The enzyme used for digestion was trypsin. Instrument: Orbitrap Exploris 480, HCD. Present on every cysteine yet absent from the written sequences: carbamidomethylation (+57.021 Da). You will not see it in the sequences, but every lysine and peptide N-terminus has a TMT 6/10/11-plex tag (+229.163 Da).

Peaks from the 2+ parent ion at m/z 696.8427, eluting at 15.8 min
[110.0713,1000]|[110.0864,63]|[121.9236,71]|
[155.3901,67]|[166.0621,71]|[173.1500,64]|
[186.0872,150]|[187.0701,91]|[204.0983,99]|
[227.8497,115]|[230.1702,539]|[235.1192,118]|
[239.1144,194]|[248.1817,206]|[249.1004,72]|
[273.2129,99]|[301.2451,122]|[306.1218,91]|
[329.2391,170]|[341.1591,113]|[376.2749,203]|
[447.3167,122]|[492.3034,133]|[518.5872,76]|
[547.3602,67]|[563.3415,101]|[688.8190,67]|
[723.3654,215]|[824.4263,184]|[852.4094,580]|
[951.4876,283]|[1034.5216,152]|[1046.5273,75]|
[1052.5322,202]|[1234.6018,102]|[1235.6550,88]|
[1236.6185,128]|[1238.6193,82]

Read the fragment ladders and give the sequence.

A precursor at m/z 696.8427 with charge 2+ means a neutral mass of 1391.671 Da.

Take a proton (1.007) as the start and read the b series from the N-terminus:
b1 329.2391: +328.2318 = V with the terminal +229.16
b2 492.3034: +163.0643 = Y
b3 563.3415: +71.0381 = A
b4 723.3654: +160.0239 = C(+57.02)
b5 852.4094: +129.0440 = E
b6 951.4876: +99.0782 = V
b7 1052.5322: +101.0446 = T
From the last b ion to the whole peptide (MH+ - H2O): 322.14 = a gap that this step does not resolve

The steps fix VYACEVT<gap 322.14>, where a mass stands for residues that they leave open.

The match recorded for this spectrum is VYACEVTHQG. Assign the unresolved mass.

HQG weighs 322.139, for the gap of 322.14.
The peptide's calculated mass is 1391.671 Da.

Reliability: 99%
Peak labels: Imm-H 110.07 | b5 852.41 | cleaved tag 230.17 | b6 951.49 | b4 723.37 | b7 1052.53 | int. TH 239.11 | b1 329.24 | b7-18 1034.52 | y2-18 186.09 | b2 492.30 | a1 301.25 | y3 341.16 | b3 563.34 | y2 204.10 | y2-17 187.07